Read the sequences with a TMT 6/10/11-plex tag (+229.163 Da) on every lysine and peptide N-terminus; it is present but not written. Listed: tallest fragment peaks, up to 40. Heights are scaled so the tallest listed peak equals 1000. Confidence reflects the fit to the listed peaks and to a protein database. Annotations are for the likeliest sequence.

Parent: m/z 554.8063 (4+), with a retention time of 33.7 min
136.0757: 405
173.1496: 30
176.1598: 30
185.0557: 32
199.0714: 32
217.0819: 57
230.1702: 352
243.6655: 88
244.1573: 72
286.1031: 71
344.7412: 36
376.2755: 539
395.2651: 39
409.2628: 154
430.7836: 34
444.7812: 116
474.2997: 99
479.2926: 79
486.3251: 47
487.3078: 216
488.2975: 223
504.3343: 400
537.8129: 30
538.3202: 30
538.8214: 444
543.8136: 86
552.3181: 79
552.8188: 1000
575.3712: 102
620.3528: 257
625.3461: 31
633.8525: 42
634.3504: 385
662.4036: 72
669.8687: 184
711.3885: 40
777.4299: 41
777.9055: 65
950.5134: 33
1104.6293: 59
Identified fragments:
ion	m/z
y1	376.28
y2	504.33
y3	575.37
y4	662.40
y5	777.43
b2²⁺	344.74
b3²⁺	409.26
b4²⁺	444.78
b5²⁺	488.30
b6	1104.63
b6²⁺	552.82
b7²⁺	634.35
b8²⁺	669.87
b10²⁺	777.91
y2-H2O	486.33
y2-NH3	487.31
y2-NH3²⁺	244.16
b5-H2O²⁺	479.29
b6-H2O²⁺	543.81
b7-H2O²⁺	625.35
b9-H2O²⁺	711.39
int SE-H2O	199.07
int SE	217.08
Imm-Y	136.08
cleaved tag	230.17
Candidate peptides:
  TKEASEYATDSAQK, confident, 99%
PTMs: only the fixed ones
Elemental formula: C87[13C]12H161N20[15N]3O33
Precursor error: +0.9 ppm
Share of listed intensity explained: 78%
Bond coverage: 12 of 13
Organism: Pisum sativum
Measured neutral mass: 2215.196 Da
Residues whose order the peaks leave open: T1-K2

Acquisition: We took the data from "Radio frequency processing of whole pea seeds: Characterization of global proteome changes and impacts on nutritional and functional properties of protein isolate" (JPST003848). Derived from Lathyrus oleraceus subsp. oleraceus. Peptides were generated by digestion with trypsin. Instrument: Q Exactive, HCD.